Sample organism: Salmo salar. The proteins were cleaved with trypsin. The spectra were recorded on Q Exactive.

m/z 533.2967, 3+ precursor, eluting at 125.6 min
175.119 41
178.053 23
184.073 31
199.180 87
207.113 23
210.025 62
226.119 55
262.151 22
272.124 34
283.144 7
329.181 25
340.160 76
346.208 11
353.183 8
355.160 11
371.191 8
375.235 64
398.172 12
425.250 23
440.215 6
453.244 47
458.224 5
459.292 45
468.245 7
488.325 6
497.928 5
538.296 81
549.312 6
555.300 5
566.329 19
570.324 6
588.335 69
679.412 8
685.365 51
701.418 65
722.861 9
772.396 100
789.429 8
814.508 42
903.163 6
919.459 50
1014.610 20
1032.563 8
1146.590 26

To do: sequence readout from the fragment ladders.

The neutral mass is 1596.868 Da for the 3+ precursor at m/z 533.2967.

y ions read from the C-terminal end; the starting point is water plus a proton (19.018):
y1 175.119: +156.101 = R
y2 262.151: +87.032 = S
y3 375.235: +113.084 = L/I
y4 538.296: +163.061 = Y
y5 685.365: +147.069 = F
y6 772.396: +87.031 = S
y7 919.459: +147.063 = F
y9 1146.590: +227.131 = a gap that could be A + R, or L/I + N, or Q + V
How far from the last y ion to MH+? 451.29 = a gap, left open

Take a proton (1.007) as the start and read the b series from the N-terminus:
b ion 566.329: +565.322 = a gap, left open
b ion 679.412: +113.083 = L/I

Across the two ladders, b 566.329 to the complement of y 1146.590: 114.04 = N

From these steps alone: <451.29>NLFSFYLSR. Leu and Ile weigh the same, so both are written L.

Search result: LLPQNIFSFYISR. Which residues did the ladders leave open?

The gap of 451.29 is LLPQ, calculated 451.279.
Its calculated mass is 1596.866 Da, and the precursor gives 1596.868.

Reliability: very strong, 99%
Peak assignments:
175.119 → y1
199.180 → a2
226.119 → internal PQ
262.151 → y2
340.160 → internal PQN
375.235 → y3
398.172 → internal SFY
453.244 → internal LPQN
538.296 → y4
566.329 → b5
679.412 → b6
685.365 → y5
772.396 → y6
919.459 → y7
1146.590 → y9